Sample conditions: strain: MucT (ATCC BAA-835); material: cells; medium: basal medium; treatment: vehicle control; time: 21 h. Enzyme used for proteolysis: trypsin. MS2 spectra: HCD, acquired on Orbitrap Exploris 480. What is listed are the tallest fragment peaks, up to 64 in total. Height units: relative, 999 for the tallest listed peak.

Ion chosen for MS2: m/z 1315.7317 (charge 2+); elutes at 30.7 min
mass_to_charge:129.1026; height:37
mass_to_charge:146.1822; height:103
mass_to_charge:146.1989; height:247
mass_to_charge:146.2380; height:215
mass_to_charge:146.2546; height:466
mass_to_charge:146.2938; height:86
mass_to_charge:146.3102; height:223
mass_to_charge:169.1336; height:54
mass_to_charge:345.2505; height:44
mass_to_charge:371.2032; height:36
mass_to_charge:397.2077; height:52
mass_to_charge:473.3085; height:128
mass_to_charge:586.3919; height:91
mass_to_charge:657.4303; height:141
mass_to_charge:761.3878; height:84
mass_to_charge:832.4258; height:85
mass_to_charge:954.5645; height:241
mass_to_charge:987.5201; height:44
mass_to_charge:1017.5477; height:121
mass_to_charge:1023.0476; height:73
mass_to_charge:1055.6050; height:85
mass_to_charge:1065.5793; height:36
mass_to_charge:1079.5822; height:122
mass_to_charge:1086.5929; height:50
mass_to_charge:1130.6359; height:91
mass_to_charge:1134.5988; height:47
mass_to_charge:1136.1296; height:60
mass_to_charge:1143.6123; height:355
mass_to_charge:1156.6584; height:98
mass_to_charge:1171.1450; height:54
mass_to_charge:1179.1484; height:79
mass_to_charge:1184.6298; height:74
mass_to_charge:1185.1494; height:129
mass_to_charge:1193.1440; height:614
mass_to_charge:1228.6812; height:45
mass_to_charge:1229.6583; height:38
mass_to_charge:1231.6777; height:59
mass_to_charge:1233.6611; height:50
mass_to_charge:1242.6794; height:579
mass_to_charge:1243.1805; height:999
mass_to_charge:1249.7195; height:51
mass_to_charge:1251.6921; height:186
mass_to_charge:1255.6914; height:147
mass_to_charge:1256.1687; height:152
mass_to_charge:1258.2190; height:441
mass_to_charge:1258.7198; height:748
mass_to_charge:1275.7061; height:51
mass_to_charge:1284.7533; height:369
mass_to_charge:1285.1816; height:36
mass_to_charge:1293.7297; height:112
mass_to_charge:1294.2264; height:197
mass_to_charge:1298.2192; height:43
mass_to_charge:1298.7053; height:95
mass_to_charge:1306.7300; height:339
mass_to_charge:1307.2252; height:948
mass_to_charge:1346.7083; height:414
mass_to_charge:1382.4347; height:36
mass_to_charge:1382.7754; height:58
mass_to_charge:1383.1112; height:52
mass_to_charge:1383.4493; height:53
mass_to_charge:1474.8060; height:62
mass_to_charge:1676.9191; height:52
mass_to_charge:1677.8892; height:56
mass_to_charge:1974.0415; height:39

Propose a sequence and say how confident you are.
DVRNYLAGKLTDKTTPAEALQVVK
Conf.: 0.99
Alternative assignments: none close

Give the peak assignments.
345.2505 is y3 +VVK; 473.3085 is y4 +Q; 586.3919 is y5 +L; 657.4303 is y6 +A; 954.5645 is y9 +PAE; 1055.6050 is y10 +T; 1156.6584 is y11 +T; 1284.7533 is y12 +K; 1258.2190 is y23^2; 371.2032 is b3 +DVR; 761.3878 is b6 +NYL; 832.4258 is b7 +A; 1017.5477 is b9 +GK; 1130.6359 is b10 +L; 1231.6777 is b11 +T; 1346.7083 is b12 +D; 1474.8060 is b13 +K; 1974.0415 is b18; 987.5201 is b18^2; 1023.0476 is b19^2 +A; 1079.5822 is b20^2 +L; 1143.6123 is b21^2 +Q; 1193.1440 is b22^2 +V; 1242.6794 is b23^2 +V; 129.1026 is y1-18; 1134.5988 is b21-18^2; 1184.6298 is b22-17^2; 1233.6611 is b23-18^2; 1306.7300 is prec-18^2; 1307.2252 is prec-17^2; 1243.1805 is b23^2 isotope; 1258.7198 is y23^2 isotope

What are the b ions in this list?
b3, b6, b7, b9, b10, b11, b12, b13, b18, b19, b20, b21, b22 and b23.